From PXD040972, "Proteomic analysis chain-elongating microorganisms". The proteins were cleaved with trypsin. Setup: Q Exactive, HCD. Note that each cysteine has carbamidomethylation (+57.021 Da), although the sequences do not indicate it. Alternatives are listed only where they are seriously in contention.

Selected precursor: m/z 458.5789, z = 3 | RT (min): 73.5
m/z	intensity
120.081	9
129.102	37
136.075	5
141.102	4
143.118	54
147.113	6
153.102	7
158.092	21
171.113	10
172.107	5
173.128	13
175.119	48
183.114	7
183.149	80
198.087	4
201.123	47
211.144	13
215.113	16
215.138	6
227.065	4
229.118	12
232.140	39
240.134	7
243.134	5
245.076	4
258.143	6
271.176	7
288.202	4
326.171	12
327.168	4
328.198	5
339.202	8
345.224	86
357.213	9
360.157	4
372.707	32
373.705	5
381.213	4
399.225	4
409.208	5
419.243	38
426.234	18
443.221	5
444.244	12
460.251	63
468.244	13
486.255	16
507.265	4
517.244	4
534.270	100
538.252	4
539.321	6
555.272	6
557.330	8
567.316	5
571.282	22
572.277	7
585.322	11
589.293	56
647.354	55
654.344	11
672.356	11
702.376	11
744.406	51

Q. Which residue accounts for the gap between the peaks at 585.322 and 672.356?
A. The match is serine (S): gap 87.034, residue mass 87.032.

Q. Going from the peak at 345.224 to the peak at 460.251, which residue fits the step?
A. Peak-to-peak difference 115.027; matches aspartate (D), residue mass 115.027.

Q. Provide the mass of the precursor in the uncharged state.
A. Subtract 1.00728 from the m/z and multiply the result by 3: 1372.715 Da.

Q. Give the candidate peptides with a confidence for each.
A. DLKEVSLEDLGR
Conf.: 99%
Other candidates: none close

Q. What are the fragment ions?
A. y3 (345.224), y4 (460.251), y5 (589.293), int. LG-CO (143.118), y1 (175.119), a2 (201.123), y2 (232.140), y5-H2O (571.282), y1-NH3 (158.092), b4 (486.255), y2-NH3 (215.113), b4-H2O (468.244), int. KEVS (444.244), b2 (229.118), b6 (672.356), y6 (702.376), b5 (585.322), b6-H2O (654.344), int. LG (171.113), b3 (357.213), b3-H2O (339.202), a5 (557.330), int. KE-H2O (240.134), int. KE (258.143), int. LE-CO (215.138), y3-NH3 (328.198), y4-NH3 (443.221), b5-H2O (567.316), int. LE (243.134), int. ED-H2O (227.065), int. ED (245.076)

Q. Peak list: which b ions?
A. b2, b3, b4, b5 and b6.

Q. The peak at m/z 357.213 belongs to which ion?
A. The ion b3 gives the peak at m/z 357.213; it corresponds to the first 3 residues (DLK), charge 1+.

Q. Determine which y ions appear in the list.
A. y1, y2, y3, y4, y5 and y6.

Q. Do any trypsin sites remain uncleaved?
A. The enzyme failed to cut after K3, giving a count of 1.